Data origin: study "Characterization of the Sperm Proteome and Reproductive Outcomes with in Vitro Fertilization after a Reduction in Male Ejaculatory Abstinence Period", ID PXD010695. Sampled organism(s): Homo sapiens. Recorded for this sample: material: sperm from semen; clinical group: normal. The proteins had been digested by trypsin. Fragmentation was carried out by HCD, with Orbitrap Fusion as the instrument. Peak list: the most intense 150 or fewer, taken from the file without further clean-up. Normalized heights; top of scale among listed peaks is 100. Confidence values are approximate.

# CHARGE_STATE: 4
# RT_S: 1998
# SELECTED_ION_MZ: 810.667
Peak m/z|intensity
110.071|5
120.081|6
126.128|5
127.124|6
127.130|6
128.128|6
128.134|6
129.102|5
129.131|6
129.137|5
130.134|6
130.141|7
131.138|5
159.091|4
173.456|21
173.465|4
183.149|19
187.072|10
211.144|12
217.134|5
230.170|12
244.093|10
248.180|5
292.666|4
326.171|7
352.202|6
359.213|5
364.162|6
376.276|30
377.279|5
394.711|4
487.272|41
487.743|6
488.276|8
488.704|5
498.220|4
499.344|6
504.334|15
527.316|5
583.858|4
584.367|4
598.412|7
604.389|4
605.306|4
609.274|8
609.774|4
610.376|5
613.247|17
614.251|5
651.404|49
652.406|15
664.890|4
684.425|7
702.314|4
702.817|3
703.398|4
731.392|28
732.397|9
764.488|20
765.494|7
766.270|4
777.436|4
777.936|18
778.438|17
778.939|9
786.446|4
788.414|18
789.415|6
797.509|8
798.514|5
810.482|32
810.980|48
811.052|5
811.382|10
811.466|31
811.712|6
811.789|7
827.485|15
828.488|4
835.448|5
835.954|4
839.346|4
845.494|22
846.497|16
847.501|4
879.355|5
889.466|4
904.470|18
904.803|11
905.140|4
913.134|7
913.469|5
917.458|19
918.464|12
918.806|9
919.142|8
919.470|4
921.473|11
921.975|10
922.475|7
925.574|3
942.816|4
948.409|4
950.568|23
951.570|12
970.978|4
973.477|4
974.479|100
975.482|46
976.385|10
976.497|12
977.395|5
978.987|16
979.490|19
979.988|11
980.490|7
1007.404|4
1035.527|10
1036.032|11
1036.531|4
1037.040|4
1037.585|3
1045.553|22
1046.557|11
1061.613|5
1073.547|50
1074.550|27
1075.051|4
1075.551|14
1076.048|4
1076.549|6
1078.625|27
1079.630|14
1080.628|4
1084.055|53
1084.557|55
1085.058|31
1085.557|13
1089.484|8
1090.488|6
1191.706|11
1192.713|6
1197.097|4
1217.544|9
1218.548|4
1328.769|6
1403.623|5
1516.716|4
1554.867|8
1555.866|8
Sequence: [TMT6plex]-EQPFGEGVPLDGDDPEHIQWIFQK[TMT6plex], probability 99%
Mods: a TMT 6/10/11-plex tag on the N-terminus and a TMT 6/10/11-plex tag on K24 | Matched intensity: 69% | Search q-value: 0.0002 | Source protein: NEDD8-activating enzyme E1 catalytic subunit (UBA3, Q8TBC4) | Position in protein: 261-284 | Precursor neutral mass: 3238.639 Da | Stretches of unproven order: P3-F4, G12-D13, P15-E16
Peaks accounted for: 110.071 -> imm(H), 120.081 -> imm(F), 126.128 -> reporter, 127.124 -> reporter, 127.130 -> reporter, 128.128 -> reporter, 128.134 -> reporter, 129.131 -> reporter, 129.137 -> reporter, 130.134 -> reporter, 130.141 -> reporter, 131.138 -> reporter, 159.091 -> imm(W), 183.149 -> internal-PL-28, 187.072 -> internal-GE, 211.144 -> internal-PL, 230.170 -> intact tag, 244.093 -> internal-GEG, 326.171 -> internal-PLD, 359.213 -> b1, 364.162 -> internal-PEH, 376.276 -> y1, 377.279 -> y1+i, 487.272 -> b2, 488.276 -> b2+i, 498.220 -> internal-PLDGD, 504.334 -> y2, 605.306 -> internal-PEHIQ, 613.247 -> internal-PLDGDD, 614.251 -> internal-PLDGDD+i, 651.404 -> y3, 652.406 -> y3+i, 664.890 -> y8(2+), 703.398 -> a4, 731.392 -> b4, 732.397 -> b4+i, 764.488 -> y4, 765.494 -> y4+i, 777.936 -> y10(2+), 778.438 -> y10(2+)+i, 778.939 -> y10(2+)+2i, 788.414 -> b5, 789.415 -> b5+i, 835.448 -> y11(2+), 835.954 -> y11(2+)+i, 889.466 -> a6, 917.458 -> b6, 918.464 -> b6+i, 919.470 -> b6+2i, 921.473 -> y13(2+), 921.975 -> y13(2+)+i, 922.475 -> y13(2+)+2i, 950.568 -> y5, 951.570 -> y5+i, 974.479 -> b7, 975.482 -> b7+i, 978.987 -> y14(2+), 979.490 -> y14(2+)+i, 979.988 -> y14(2+)+2i, 980.490 -> y14(2+)+3i, 1035.527 -> y15(2+), 1036.032 -> y15(2+)+i, 1036.531 -> y15(2+)+2i, 1037.040 -> y15(2+)+3i, 1045.553 -> a8, 1046.557 -> a8+i, 1073.547 -> b8, 1074.550 -> b8+i, 1075.551 -> b8+2i, 1076.549 -> b8+3i, 1078.625 -> y6, 1079.630 -> y6+i, 1080.628 -> y6+2i, 1084.055 -> y16(2+), 1084.557 -> y16(2+)+i, 1085.058 -> y16(2+)+2i, 1085.557 -> y16(2+)+3i, 1191.706 -> y7, 1192.713 -> y7+i, 1328.769 -> y8, 1554.867 -> y10, 1555.866 -> y10+i